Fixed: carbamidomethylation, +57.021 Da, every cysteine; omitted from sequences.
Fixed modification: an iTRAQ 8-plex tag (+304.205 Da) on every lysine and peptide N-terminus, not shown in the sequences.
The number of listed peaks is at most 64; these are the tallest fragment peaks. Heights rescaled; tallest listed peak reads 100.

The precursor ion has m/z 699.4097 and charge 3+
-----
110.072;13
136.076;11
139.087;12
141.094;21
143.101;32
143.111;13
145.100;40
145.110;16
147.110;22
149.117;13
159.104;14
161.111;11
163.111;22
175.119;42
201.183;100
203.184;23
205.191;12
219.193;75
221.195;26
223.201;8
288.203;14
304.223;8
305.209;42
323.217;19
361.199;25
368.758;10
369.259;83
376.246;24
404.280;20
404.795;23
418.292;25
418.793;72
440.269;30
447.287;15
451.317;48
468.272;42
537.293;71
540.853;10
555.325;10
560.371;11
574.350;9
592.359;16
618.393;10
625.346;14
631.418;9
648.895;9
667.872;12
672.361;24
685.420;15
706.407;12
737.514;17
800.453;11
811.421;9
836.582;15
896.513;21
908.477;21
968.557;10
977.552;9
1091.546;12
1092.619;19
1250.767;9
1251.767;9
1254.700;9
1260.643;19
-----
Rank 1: KVPFTDDSFK
How sure: very strong, 99%
Alternatives: -
Error: -0.4 ppm
Explained intensity: 21%
Backbone bonds with an ion: 6 of 9
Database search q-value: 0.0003
Source protein: Alanine--tRNA ligase (C7M84_024675, A0A3R7PZK5)
Taxon: Penaeus vannamei
Neutral mass: 2095.207 Da
Order taken from the database: P3-F4, T5-D6, S8-F9
Interpreted peaks:
369.259 → b1++
418.793 → b2++
451.317 → y1
540.853 → b4++
648.895 → b6++
685.420 → y3
706.407 → b7++
737.514 → b1
800.453 → y4
836.582 → b2
1260.643 → y8

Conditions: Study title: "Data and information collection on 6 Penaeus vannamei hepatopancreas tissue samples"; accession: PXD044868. Species sampled: Penaeus vannamei. Experimental condition: material: hepatopancreas; treatment: white spot syndrome virus infection; time: 12 h post infection. The proteins underwent trypsin digestion. Data were collected on Q Exactive HF.